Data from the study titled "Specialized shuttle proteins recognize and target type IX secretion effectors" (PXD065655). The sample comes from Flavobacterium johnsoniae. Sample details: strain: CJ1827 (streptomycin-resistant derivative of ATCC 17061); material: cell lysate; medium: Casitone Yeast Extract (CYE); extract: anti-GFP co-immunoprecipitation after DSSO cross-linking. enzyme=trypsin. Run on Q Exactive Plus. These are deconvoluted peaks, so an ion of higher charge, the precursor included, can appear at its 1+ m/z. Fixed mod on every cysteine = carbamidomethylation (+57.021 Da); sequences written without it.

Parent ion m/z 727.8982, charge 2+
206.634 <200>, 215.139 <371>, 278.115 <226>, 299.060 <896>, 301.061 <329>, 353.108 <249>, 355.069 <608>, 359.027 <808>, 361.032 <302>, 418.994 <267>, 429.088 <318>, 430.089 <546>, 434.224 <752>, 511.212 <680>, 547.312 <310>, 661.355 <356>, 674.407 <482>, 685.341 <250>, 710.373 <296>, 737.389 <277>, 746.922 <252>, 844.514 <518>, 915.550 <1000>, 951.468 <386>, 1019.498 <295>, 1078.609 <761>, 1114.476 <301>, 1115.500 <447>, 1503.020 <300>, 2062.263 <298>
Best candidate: FGTAYAGITIAELK
Confidence: 90%
Elemental formula: C68H107N15O20 | Error: +0.1 ppm | Explained intensity: 21% | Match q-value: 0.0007 | Protein: Alpha-2-macroglobulin domain protein (Fjoh_0415, A5FMW7) | Observed mass: 1453.782 Da | Stretches of unproven order: F1-A4, G7-I8, T9-K14
Ions assigned: 674.407 y6, 844.514 y8, 915.550 y9, 1078.609 y10